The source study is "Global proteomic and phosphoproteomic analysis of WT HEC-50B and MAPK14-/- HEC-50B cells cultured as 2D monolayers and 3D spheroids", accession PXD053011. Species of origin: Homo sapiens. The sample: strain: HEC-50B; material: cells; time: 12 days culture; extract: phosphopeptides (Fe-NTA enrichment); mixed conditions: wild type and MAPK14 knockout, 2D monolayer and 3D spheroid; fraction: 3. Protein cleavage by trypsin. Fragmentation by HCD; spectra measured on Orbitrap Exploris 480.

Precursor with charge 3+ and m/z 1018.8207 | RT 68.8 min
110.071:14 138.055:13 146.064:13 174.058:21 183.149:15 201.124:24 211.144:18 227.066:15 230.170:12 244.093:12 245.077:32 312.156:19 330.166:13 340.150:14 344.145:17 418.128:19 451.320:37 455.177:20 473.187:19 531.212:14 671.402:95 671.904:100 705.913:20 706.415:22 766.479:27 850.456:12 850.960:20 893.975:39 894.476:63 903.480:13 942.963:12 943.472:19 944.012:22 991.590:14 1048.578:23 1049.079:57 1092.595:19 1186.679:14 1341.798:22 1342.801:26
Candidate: (+42.01)-MEDLDQSPLVSSSDS(+79.97)PPRPQPAFK(+304.21), 0.85
PTMs: acetylation on the N-terminus, phosphorylation on S15 and a TMTpro tag on K24
Calculated mass: 3053.4378 Da
Precursor mass error: +0.8 ppm
Share of listed intensity explained: 71%
Backbone bonds with an ion: 8 of 23
From protein: Reticulon-4 (RTN4, Q9NQC3)
Protein positions: 1-24
Observed mass: 3053.440 Da
Fragment ions:
451.32: y1
766.48: y4
991.59: y6
1341.80: y9
671.40: y9^2
942.96: y14^2
174.06: b1
418.13: b3
531.21: b4
705.91: y10-H3PO4^2
850.46: y13-H3PO4^2
893.98: y14-H3PO4^2
1048.58: y17-H3PO4^2
146.06: a1
344.15: internal-DLD
473.19: internal-EDLD
671.90: y9^2 iso1
706.42: y10-H3PO4^2 iso1
850.96: y13-H3PO4^2 iso1
894.48: y14-H3PO4^2 iso1
943.47: y14^2 iso1
1049.08: y17-H3PO4^2 iso1
1342.80: y9 iso1